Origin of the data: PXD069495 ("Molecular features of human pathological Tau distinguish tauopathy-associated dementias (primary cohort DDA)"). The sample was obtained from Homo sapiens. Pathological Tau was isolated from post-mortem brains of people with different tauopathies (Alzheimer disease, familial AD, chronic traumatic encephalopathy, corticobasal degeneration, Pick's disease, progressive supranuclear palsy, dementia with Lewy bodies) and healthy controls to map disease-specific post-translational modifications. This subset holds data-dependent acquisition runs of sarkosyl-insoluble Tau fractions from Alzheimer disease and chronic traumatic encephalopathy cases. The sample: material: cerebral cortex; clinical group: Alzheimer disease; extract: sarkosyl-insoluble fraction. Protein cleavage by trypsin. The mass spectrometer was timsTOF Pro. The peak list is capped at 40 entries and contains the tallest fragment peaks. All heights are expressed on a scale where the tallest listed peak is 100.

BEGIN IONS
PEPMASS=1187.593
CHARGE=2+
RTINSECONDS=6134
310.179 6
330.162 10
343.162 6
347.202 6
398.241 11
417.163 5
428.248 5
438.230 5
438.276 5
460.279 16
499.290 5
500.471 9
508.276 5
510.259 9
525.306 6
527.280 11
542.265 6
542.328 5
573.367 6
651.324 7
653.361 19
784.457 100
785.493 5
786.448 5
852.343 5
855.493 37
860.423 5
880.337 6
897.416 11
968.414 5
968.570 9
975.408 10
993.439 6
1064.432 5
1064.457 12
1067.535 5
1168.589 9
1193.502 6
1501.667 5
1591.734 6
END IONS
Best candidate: ALNVEPDGTGLTC(+47.98)SLAPNIISQL [40%]
Fragment annotation:
460.28	y4
573.37	y5
784.46	y7
855.49	y8
968.57	y9
398.24	b4
527.28	b5
897.42	b9
1067.54	b11
1168.59	b12
330.16	y3-NH3
510.26	b5-NH3
1501.67	b15-H2O
499.29	a5
343.16	int. NVE
428.25	int. NIIS
525.31	int. PNIIS
653.36	int. PNIISQ